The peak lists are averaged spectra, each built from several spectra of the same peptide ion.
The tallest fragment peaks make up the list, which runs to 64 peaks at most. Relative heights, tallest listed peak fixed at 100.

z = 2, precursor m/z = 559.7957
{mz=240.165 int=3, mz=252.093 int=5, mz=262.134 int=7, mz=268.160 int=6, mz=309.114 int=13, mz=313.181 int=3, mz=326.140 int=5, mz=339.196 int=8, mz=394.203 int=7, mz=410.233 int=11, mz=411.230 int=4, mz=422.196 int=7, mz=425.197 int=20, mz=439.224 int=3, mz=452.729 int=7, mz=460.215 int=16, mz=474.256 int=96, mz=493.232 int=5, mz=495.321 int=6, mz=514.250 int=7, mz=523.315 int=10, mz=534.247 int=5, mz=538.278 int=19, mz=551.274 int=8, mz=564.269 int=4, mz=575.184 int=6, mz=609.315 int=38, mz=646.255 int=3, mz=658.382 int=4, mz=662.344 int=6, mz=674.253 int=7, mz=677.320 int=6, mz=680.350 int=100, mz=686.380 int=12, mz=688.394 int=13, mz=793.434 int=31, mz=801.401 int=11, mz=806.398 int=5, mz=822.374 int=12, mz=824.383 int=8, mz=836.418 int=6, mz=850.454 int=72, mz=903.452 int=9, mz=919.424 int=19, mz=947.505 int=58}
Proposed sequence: GNPGIAALYDK, 99%
Modified residues: none
Formula: C50H79N13O16
Calculated mass: 1117.5768 Da
Bonds covered: 8 of 10
Protein match: Phosphoenolpyruvate carboxylase 2 (PEP4, P51059)
Location: 832-842
Labelled peaks: 252.093 b_3-NH3 | 262.134 y_2 | 268.160 internal-PGI | 309.114 b_4-NH3 | 313.181 internal-GIAA | 326.140 b_4 | 339.196 internal-PGIA | 410.233 internal-PGIAA | 411.230 a_5 | 422.196 b_5-NH3 | 425.197 y_3 | 439.224 b_5 | 474.256 y_9^2 | 493.232 b_6-NH3 | 523.315 internal-PGIAAL | 538.278 y_4 | 551.274 p-NH3^2 | 564.269 b_7-NH3 | 609.315 y_5 | 662.344 y_6-H2O | 680.350 y_6 | 793.434 y_7 | 850.454 y_8 | 947.505 y_9

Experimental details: organism=Zea mays. These are CID spectra.